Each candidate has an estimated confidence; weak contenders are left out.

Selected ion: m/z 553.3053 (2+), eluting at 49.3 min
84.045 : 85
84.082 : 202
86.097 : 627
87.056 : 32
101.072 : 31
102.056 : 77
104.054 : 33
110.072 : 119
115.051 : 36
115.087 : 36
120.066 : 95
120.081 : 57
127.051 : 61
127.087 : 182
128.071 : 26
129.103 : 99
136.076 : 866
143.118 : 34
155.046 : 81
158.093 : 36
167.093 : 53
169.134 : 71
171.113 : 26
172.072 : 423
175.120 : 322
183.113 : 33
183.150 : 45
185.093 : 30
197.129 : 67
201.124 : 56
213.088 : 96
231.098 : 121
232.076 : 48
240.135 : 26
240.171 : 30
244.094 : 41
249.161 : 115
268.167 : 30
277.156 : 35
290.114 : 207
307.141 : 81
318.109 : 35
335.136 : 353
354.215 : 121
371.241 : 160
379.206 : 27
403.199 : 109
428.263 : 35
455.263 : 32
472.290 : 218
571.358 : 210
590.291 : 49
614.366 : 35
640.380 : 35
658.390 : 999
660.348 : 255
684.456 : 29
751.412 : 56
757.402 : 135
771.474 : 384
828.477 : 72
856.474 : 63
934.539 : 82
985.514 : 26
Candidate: GNYLSVTPVR
Match probability: 99%
Also possible: n/a
Theoretical neutral mass: 1104.5928 Da; Intensity explained: 66%; Bond coverage: 7 of 9; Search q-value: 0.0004; Precursor neutral mass: 1104.596 Da; Order not shown by the fragments: G1-N2, P8-V9
Fragment annotation:
- 86.097: imm L/I
- 87.056: imm N
- 136.076: imm Y
- 155.046: b2-NH3+
- 158.093: y1-NH3+
- 169.134: PV-CO internal
- 172.072: b2+
- 175.120: y1+
- 183.113: LS-H2O internal
- 197.129: PV internal
- 201.124: LS internal
- 249.161: YL-CO internal
- 277.156: YL internal
- 307.141: a3+
- 318.109: b3-NH3+
- 335.136: b3+
- 354.215: y3-NH3+
- 371.241: y3+
- 455.263: y4-NH3+
- 472.290: y4+
- 571.358: y5+
- 640.380: y6-H2O+
- 658.390: y6+
- 771.474: y7+
- 934.539: y8+

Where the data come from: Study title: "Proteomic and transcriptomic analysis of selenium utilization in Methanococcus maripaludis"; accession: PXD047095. The origin of the sample is Methanococcus maripaludis. Enzymatic digestion was performed using trypsin. Fragmentation was carried out by HCD, with Q Exactive as the instrument.